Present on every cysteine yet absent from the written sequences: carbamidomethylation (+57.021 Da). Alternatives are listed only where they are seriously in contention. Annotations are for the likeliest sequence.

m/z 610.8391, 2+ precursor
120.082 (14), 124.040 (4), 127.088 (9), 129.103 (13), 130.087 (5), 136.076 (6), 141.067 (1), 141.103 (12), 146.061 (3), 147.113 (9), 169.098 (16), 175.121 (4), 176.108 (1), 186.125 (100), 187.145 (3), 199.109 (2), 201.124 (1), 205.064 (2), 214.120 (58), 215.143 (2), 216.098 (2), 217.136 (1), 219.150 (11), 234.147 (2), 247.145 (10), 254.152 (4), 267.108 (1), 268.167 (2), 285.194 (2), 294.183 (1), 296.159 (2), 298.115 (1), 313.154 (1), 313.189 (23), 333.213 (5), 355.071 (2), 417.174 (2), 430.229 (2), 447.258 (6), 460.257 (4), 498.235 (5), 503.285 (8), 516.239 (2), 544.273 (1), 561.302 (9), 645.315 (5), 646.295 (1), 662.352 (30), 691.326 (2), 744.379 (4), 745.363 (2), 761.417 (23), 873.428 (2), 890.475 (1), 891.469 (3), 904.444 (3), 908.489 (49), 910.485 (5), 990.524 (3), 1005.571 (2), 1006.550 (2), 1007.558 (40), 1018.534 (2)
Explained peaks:
mz,ion
147.113,y1
333.213,y3
447.258,y4
561.302,y5
662.352,y6
761.417,y7
908.489,y8
1007.558,y9
214.120,b2
313.189,b3
460.257,b4
129.103,y1-H2O
130.087,y1-NH3
430.229,y4-NH3
544.273,y5-NH3
890.475,y8-H2O
891.469,y8-NH3
990.524,y9-NH3
296.159,b3-NH3
186.125,a2
285.194,a3
201.124,int(VT)
216.098,int(TN)
219.150,int(VF-CO)
247.145,int(VF)
417.174,int(TNNS)
120.082,imm F
Candidate peptides:
1) NVVFVTNNSVK: 99%
Modified residues: none; Share of listed intensity explained: 77%; Cleavages seen: 8 of 10; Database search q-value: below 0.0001; Measured neutral mass: 1219.664 Da

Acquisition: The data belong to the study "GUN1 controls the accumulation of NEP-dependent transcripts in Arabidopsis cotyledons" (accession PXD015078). Derived from Arabidopsis thaliana. Soluble protein extracts from 6-day-old seedlings grown on plates with or without the plastid translation inhibitor lincomycin were analysed by DDA proteomics to find chloroplast transit peptide fragments. Wild type and gun1 mutants were compared; the runs here are wild type (Col-0) only. Soluble proteins from ground 6 DAS seedlings in HEPES buffer, short SDS-PAGE, in-gel trypsin digestion; nanoLC on a 40 cm C18 column, 60 min gradient, Q Exactive HF DDA (top 30). The digesting enzyme was trypsin.